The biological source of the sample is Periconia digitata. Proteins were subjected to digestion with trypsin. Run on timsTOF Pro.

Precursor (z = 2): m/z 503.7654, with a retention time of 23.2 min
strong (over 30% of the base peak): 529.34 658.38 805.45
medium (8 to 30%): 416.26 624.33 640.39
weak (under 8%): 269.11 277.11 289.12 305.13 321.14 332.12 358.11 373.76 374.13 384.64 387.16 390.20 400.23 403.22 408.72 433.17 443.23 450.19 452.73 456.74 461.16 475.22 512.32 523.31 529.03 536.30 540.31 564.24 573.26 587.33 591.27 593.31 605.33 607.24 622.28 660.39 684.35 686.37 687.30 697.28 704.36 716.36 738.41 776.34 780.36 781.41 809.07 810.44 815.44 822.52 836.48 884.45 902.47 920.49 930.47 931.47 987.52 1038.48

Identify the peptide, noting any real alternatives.
  SNFEILQR (high)

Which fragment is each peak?
805.45	y6
529.34	y4
658.38	y5
416.26	y3
461.16	b4-NH3
332.12	b3-NH3
573.26	b5-H2O
591.27	b5
512.32	y4-NH3
390.20	internal-FEI
902.47	y7-NH3

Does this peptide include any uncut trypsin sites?
Zero missed sites.